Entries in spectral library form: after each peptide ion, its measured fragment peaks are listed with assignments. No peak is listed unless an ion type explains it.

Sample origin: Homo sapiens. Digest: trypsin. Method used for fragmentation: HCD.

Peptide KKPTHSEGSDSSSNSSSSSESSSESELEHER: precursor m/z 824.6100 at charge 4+
-----
pico 1289.561 intens. 23 "y11"
pico 1202.527 intens. 18 "y10"
pico 1114.960 intens. 20 "y21++"
pico 1071.441 intens. 20 "y20++"
pico 1027.923 intens. 31 "y19++"
pico 1013.745 intens. 45 "y29+++"
pico 984.405 intens. 36 "y18++"
pico 927.386 intens. 58 "y17++"
pico 899.425 intens. 37 "y7"
pico 883.869 intens. 60 "y16++"
pico 840.355 intens. 56 "y15++"
pico 820.603 intens. 100 "p-NH3++++ 13C"
pico 820.355 intens. 97 "p-NH3++++"
pico 820.112 intens. 37 "p-H2O++++"
pico 812.396 intens. 15 "y6"
pico 808.856 intens. 21 "b16++"
pico 800.352 intens. 15 "b16-NH3++"
pico 796.840 intens. 29 "y14++"
pico 765.343 intens. 37 "b15++"
pico 756.341 intens. 13 "b15-H2O++"
pico 753.321 intens. 16 "y13++"
pico 721.828 intens. 39 "b14++"
pico 712.828 intens. 17 "b14-H2O++"
pico 683.347 intens. 28 "y5"
pico 664.805 intens. 24 "b13++"
pico 655.803 intens. 16 "b13-H2O++"
pico 645.278 intens. 19 "y11++"
pico 621.293 intens. 19 "b12++"
pico 577.775 intens. 24 "b11++"
pico 570.263 intens. 25 "y4"
pico 534.258 intens. 23 "b10++"
pico 441.220 intens. 25 "y3"
pico 257.197 intens. 16 "b2"
-----
Confidence: 99%